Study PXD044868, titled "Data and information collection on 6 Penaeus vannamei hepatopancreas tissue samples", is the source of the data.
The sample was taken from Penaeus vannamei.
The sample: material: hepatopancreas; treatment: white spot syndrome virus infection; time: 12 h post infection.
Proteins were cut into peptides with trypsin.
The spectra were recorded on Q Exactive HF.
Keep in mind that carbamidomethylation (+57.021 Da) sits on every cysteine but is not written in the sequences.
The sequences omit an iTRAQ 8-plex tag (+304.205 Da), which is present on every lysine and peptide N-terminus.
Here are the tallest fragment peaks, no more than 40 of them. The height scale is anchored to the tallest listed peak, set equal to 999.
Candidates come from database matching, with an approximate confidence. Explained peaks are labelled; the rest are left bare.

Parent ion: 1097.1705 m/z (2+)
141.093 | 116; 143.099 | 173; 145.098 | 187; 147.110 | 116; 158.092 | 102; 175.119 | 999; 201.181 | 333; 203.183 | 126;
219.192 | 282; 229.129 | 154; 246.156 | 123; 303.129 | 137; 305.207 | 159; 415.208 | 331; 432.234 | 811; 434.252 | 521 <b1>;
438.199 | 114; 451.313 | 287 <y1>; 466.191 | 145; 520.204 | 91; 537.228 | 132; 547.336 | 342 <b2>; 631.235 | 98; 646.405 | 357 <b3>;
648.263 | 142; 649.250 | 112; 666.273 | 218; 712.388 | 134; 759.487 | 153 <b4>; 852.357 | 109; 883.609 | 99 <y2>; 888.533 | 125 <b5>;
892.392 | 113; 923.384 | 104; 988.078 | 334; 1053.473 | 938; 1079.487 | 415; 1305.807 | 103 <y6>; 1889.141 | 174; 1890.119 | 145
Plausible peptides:
* EIVIEGHVEKK [99%]
Modifications: only the fixed ones | Formula: C78[13C]21H169N24[15N]3O27 | Monoisotopic mass: 2192.3297 Da | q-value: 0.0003 | Source protein: SHSP domain-containing protein (C7M84_019848, A0A3R7NMZ6) | Organism: Penaeus vannamei